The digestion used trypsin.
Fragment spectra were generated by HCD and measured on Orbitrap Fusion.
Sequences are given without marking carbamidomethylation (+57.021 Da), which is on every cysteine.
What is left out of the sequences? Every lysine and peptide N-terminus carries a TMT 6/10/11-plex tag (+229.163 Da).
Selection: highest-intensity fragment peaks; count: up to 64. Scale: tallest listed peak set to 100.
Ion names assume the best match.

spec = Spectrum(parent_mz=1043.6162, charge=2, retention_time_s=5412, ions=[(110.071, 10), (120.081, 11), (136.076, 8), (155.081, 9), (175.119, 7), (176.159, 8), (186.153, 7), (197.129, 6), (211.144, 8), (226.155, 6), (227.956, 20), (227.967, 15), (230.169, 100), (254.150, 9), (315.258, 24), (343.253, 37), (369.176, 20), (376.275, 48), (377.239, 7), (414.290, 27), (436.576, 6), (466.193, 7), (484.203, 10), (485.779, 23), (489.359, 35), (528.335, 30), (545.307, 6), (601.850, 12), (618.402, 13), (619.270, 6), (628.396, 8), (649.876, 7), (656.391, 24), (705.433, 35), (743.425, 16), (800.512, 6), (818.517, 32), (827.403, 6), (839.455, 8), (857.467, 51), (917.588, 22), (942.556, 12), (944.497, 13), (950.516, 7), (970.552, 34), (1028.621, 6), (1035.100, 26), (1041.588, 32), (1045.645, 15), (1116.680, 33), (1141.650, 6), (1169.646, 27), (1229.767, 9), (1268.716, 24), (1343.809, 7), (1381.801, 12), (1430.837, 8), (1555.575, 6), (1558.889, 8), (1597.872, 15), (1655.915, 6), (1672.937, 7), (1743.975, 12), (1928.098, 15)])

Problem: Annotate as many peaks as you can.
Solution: 230.169 [intact tag] | 315.258 [a1] | 343.253 [b1] | 376.275 [y1] | 414.290 [b2] | 489.359 [y2] | 528.335 [b3] | 618.402 [y3] | 628.396 [a4] | 656.391 [b4] | 705.433 [y4] | 743.425 [b5] | 800.512 [y5-H2O] | 818.517 [y5] | 839.455 [b6-H2O] | 857.467 [b6] | 917.588 [y6] | 942.556 [a7] | 970.552 [b7] | 1028.621 [y7-NH3] | 1035.100 [precursor-NH3 2+] | 1041.588 [b8] | 1045.645 [y7] | 1116.680 [y8] | 1141.650 [a9] | 1169.646 [b9] | 1229.767 [y9] | 1268.716 [b10] | 1343.809 [y10] | 1381.801 [b11] | 1430.837 [y11] | 1558.889 [y12] | 1597.872 [b13] | 1655.915 [y13-NH3] | 1672.937 [y13] | 1743.975 [y14]

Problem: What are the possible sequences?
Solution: {"LANQSNIAQVLSELK": "99%"}